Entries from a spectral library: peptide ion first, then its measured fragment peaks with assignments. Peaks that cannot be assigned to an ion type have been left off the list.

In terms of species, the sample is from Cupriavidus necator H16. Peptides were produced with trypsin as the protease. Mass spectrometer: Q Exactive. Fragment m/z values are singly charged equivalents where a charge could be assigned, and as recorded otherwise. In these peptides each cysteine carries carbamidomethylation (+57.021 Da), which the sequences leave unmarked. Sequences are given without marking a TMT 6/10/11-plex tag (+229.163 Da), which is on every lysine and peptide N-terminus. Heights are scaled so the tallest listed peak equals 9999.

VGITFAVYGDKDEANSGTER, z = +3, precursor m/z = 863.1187
(112.088,351)[Imm-R-NH3] (120.082,736)[Imm-F] (136.077,752)[Imm-Y] (175.120,1753)[y1]
(230.172,4033)[cleaved tag] (301.245,918)[a1] (329.240,948)[b1] (386.262,911)[b2]
(471.352,431)[a3] (499.345,755)[b3] (600.395,659)[b4] (734.346,450)[y7]
(747.463,646)[b5] (818.501,1069)[b6] (917.568,744)[b7] (1252.686,475)[b10]
(1335.675,1981)[y10] (1670.780,591)[y13] (2039.089,402)[b15] (2089.011,529)[y17]
(2259.113,843)[y19] (2587.349,9999)[precursor]
Estimated confidence: confident, 99%